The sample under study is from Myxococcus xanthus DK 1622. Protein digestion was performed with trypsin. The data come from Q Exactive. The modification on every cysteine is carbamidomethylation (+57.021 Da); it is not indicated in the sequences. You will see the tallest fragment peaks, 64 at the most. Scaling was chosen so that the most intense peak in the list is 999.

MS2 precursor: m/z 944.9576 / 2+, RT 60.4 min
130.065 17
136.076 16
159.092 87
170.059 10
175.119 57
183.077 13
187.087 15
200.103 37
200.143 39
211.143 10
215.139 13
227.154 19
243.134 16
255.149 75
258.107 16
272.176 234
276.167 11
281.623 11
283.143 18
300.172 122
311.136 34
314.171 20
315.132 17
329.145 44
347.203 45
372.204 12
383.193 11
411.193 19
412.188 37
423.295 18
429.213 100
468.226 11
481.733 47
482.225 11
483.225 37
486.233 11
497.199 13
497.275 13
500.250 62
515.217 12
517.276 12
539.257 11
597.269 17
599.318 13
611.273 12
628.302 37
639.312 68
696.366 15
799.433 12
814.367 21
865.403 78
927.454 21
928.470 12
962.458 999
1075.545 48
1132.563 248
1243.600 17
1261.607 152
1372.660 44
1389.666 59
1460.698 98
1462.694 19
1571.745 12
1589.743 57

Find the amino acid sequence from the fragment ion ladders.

Precursor neutral mass is 1887.901 Da (m/z 944.9576, charge state 2+).

Reading from the C-terminal end, the y series starts at water plus a proton (19.018):
y1 175.119: +156.101 = R
y2 276.167: +101.048 = T
y3 347.203: +71.036 = A
y5 639.312: +292.109 = a gap that could be E + Y
y7 865.403: +226.091 = a gap that could be E + P
y8 962.458: +97.055 = P
y9 1075.545: +113.087 = L/I
y10 1132.563: +57.018 = G
y11 1261.607: +129.044 = E
y12 1389.666: +128.059 = Q
y13 1460.698: +71.032 = A
y14 1589.743: +129.045 = E
Gap between the last y ion and the whole peptide (MH+): 299.16 = a gap that could be L/I + W

b series, N-terminal end first, starting from the mass of a proton (1.007):
b2 300.172: +299.165 = a gap that could be L/I + W
b3 429.213: +129.041 = E
b4 500.250: +71.037 = A
b5 628.302: +128.052 = Q
b(n) 814.367: +186.065 = a gap that could be W, or A + D, or E + G
b(n) 927.454: +113.087 = L/I

These steps get as far as [299.165 Da]EAQEGLP[226.091 Da][292.109 Da]ATR, leaving the gaps open. Each L may be isoleucine.

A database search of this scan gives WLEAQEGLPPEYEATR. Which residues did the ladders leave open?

WL weighs 299.163, for the gap of 299.165.
PE weighs 226.095, for the gap of 226.091.
YE weighs 292.106, for the gap of 292.109.
Whole peptide: calculated 1887.900 Da, measured 1887.901.

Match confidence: confident
Peak labels:
136.08  Y immonium
159.09  W immonium
175.12  y1
200.10  int(AQ)
211.14  int(LP)
215.14  int(LE-CO)
243.13  int(LE)
258.11  int(QE)
272.18  a2
276.17  y2
300.17  b2
311.14  int(EAQ-H2O)
314.17  int(LEA)
315.13  int(QEG)
329.15  int(EAQ)
347.20  y3
429.21  b3
481.73  y8++
500.25  b4
628.30  b5
639.31  y5
814.37  b7
865.40  y7
927.45  b8
962.46  y8
1075.55  y9
1132.56  y10
1243.60  y11-H2O
1261.61  y11
1389.67  y12
1460.70  y13
1571.75  y14-H2O
1589.74  y14